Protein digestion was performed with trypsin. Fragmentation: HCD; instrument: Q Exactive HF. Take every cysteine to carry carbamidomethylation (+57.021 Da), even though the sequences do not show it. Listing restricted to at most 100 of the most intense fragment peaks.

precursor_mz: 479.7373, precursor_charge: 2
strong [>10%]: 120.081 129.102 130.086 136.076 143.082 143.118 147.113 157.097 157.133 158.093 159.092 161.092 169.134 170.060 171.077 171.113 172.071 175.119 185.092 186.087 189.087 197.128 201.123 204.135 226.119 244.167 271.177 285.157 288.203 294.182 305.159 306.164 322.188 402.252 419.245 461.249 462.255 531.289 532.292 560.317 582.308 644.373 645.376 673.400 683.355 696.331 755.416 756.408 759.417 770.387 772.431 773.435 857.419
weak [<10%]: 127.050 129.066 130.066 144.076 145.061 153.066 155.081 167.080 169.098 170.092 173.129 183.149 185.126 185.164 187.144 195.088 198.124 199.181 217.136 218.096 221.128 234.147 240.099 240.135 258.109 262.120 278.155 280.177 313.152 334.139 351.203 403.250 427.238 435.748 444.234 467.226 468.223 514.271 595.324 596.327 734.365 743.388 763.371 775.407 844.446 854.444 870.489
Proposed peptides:
* TSSTYMLR (99%)
Modified residues: none
Molecular formula: C40H67N11O14S
Calculated monoisotopic mass: 957.4590 Da
Error: +1.1 ppm
Intensity explained: 28%
Bonds covered: 7 of 7
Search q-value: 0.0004
Order not fixed by the main ion series: none
Fragment ions:
- imm. Y, 136.076
- y(1)-NH3, 158.093
- a(2), 161.092
- b(2)-H2O, 171.077
- y(1), 175.119
- b(2), 189.087
- b(3)-H2O, 258.109
- y(2)-NH3, 271.177
- y(2), 288.203
- y(3), 419.245
- y(4), 582.308
- y(5), 683.355
- y(6), 770.387
- y(7), 857.419